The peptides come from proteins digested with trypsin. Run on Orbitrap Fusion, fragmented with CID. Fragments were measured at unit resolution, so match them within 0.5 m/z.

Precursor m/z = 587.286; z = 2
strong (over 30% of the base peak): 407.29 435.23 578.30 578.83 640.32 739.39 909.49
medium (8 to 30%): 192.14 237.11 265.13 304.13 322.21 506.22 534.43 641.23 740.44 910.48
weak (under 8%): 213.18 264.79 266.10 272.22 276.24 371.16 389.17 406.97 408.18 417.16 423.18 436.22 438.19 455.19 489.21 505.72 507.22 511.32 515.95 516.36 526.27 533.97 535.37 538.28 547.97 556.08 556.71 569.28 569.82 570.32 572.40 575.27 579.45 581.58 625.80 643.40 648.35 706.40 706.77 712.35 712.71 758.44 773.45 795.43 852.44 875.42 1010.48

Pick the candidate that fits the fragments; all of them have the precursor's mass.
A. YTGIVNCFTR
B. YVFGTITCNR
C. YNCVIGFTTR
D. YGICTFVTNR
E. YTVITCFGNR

Answer: A

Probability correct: 0.99
Fragment matches: [(276.24, "y2"), (423.18, "y3"), (526.27, "y4"), (640.32, "y5"), (739.39, "y6"), (852.44, "y7"), (909.49, "y8"), (1010.48, "y9"), (265.13, "b2"), (322.21, "b3"), (435.23, "b4"), (534.43, "b5"), (648.35, "b6"), (304.13, "b3-18"), (417.16, "b4-18"), (516.36, "b5-18"), (237.11, "a2"), (407.29, "a4"), (506.22, "y9^2 or a5"), (578.30, "precursor-18^2"), (436.22, "b4 isotope"), (535.37, "b5 isotope"), (641.23, "y5 isotope"), (740.44, "y6 isotope"), (910.48, "y8 isotope")]